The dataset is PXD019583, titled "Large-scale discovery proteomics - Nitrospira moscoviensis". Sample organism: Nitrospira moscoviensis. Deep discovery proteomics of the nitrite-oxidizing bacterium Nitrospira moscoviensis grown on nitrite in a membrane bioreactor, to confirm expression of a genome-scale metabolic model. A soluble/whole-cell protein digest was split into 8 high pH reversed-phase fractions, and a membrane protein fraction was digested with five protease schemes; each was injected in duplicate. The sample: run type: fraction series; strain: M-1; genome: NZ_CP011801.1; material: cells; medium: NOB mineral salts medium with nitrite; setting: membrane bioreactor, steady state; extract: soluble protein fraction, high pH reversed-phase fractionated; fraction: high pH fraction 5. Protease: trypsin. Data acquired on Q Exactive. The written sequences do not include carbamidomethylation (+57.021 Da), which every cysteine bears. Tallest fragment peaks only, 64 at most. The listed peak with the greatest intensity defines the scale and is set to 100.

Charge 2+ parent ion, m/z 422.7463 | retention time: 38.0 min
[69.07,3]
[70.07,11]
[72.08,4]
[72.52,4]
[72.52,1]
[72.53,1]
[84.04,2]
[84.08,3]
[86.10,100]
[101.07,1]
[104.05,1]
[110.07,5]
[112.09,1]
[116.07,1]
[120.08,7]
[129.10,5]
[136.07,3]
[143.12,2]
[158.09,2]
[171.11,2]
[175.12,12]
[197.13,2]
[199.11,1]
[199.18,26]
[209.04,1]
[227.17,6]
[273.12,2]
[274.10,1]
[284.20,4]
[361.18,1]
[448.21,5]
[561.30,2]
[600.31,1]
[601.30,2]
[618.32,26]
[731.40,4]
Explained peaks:
* 175.12 = y1 +R
* 361.18 = y3 +AD
* 448.21 = y4 +S
* 561.30 = y5 +L
* 618.32 = y6 +G
* 731.40 = y7 +L
* 227.17 = b2 +IL
* 284.20 = b3 +G
* 158.09 = y1-NH3
* 273.12 = y2-NH3
* 600.31 = y6-H2O
* 601.30 = y6-NH3
* 199.18 = a2
* 143.12 = internal-LG-CO
* 171.11 = internal-LG
* 274.10 = internal-SAD
* 86.10 = imm. L/I
* 112.09 = imm. R-NH3
Candidate: ILGLSADR
Confidence in the match: confident
Other candidates: none in contention
Molecular formula: C36H65N11O12
Error: -4.0 ppm
Cleavages seen: 6 of 7
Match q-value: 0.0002
Source protein: histidine kinase (NITMOv2_1112, A0A0K2G9B4)
Protein's organism: Nitrospira moscoviensis
Order not shown by the fragments: A6-D7